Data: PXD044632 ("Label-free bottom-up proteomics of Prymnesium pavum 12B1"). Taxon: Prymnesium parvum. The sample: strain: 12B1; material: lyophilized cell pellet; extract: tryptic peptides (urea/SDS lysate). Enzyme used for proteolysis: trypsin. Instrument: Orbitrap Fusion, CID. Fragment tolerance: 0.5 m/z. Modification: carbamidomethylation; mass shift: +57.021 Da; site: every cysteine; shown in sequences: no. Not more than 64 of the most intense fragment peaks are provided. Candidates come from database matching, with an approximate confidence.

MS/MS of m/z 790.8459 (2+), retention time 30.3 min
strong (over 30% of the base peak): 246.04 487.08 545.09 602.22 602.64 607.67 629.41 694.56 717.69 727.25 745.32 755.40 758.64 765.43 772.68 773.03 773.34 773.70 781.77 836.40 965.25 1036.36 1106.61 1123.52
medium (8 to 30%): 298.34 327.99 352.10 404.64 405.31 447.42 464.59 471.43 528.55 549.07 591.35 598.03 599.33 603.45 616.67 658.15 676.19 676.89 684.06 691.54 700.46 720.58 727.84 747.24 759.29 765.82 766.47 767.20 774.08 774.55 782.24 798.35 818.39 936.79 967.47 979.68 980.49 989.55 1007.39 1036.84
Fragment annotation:
y5+ 602.22
y6+ +Y 765.43
y7+ +A 836.40
y8+ +E 965.25
y10+ +SA 1123.52
y14++ 755.40
b8+ 745.32
y6-H2O+ 747.24
b8-H2O+ 727.25
b9-H2O+ 798.35
b6+ or y4+ 545.09
y11++ or b7-H2O+ 598.03
y9+ or b11+ 1036.36
prec-H2O++ 781.77
Best candidate: AEEGASAEAYGQQNR, 99%
Modifications: none
Molecular formula: C63H97N21O27
Precursor mass error: -5.7 ppm
Bonds covered: 6 of 14
Neutral mass: 1579.677 Da
Order not shown by the fragments: E2-A5, S6-A7, G11-R15